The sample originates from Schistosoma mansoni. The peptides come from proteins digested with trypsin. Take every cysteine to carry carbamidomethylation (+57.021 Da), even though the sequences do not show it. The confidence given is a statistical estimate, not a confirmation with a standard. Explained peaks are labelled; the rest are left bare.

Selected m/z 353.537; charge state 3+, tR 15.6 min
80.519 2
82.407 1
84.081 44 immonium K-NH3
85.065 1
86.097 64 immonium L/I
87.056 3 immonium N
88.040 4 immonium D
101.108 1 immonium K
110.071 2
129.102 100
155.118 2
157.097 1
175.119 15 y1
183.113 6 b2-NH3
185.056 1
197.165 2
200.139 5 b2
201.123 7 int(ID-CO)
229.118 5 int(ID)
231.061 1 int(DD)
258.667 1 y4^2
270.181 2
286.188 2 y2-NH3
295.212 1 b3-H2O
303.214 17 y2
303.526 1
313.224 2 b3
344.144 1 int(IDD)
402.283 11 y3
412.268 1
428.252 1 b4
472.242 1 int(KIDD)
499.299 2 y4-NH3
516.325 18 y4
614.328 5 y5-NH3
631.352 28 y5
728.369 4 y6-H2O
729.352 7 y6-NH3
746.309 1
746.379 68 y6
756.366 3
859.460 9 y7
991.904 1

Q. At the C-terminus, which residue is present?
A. Arginine (R).

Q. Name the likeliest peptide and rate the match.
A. AKIDDNVKR
Estimated probability: 0.99

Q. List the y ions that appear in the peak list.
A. y1, y2, y3, y4, y5, y6 and y7.

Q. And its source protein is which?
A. ATP-dependent 6-phosphofructokinase (PFK, Q27778), residues 623 to 631 (other genes whose proteins hold it: 2).

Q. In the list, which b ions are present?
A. b2, b3 and b4.

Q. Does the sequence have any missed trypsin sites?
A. Missed cleavages: 2; C-terminal to K2 and K8.